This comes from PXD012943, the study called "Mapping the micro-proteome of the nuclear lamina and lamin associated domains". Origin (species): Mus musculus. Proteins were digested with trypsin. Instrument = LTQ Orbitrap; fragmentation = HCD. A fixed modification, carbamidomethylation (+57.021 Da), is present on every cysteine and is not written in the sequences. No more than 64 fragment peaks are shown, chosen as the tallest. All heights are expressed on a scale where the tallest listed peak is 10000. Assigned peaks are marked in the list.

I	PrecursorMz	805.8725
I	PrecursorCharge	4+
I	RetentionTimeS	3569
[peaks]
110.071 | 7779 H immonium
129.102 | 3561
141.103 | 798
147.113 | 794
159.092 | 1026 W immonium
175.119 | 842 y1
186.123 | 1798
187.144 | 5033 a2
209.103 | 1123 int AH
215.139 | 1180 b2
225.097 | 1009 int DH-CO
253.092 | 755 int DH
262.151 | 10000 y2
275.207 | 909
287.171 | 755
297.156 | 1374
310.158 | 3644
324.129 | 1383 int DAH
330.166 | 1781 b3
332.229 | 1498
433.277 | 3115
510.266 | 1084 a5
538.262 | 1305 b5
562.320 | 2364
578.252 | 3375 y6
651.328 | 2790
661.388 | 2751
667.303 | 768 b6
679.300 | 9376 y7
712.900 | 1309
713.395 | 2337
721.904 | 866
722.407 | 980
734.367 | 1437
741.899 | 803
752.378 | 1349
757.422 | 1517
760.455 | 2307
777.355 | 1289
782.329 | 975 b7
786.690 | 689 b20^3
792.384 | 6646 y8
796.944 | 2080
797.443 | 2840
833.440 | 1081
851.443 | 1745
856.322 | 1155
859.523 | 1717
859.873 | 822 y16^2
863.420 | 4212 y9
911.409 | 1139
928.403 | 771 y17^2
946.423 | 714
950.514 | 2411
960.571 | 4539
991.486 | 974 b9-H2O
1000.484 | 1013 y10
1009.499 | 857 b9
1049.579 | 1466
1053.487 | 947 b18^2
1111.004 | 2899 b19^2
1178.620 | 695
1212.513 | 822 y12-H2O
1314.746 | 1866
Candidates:
  TLDAHEDKVWGLHCSQLDDHAITGGSDSR (confident)
Formula: C134H206N42O49S
Mass error: -0.9 ppm
Bonds covered: 16 of 28
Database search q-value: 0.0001
Source protein: Transducin beta-like protein 3 (Tbl3, Q8C4J7)
Location: 600-628
Observed mass: 3219.461 Da
Residues whose order the peaks leave open: T1-L2, A4-H5, K8-V9, W10-L12, C14-D18, G24-D27